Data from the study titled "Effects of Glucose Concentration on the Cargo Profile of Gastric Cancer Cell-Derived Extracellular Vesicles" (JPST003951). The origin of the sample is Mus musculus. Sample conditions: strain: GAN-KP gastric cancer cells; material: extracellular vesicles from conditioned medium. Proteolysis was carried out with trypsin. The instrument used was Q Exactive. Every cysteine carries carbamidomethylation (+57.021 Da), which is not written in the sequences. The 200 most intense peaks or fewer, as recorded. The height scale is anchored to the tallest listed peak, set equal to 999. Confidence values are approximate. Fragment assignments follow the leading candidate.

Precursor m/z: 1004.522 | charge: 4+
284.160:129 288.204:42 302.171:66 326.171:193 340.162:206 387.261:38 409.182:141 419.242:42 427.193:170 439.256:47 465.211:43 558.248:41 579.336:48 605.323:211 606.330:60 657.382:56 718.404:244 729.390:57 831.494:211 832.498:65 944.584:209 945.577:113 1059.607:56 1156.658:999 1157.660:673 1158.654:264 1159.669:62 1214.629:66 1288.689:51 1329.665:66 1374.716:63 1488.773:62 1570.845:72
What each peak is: [(288.204, "y2"), (419.242, "y3"), (605.323, "y4"), (718.404, "y5"), (831.494, "y6"), (944.584, "y7"), (1059.607, "y8"), (1156.658, "y9"), (1374.716, "y11"), (1488.773, "y12"), (302.171, "b3"), (657.382, "b6"), (1214.629, "b10"), (1329.665, "b11"), (729.390, "b12++"), (1570.845, "b13"), (284.160, "b3-H2O"), (326.171, "int. PDI"), (340.162, "int. PQN"), (427.193, "int. PQNS"), (439.256, "int. PDII"), (606.330, "y4 iso1"), (832.498, "y6 iso1"), (1157.660, "y9 iso1"), (1158.654, "y9 iso2")]
Potential peptides: {"STLLEIEEWLDKLMQLTEEPQNSMPDIIIWMIR": "99%"}
Matched intensity: 89% | Source protein: Myoferlin (Myof, Q69ZN7) | Organism: Mus musculus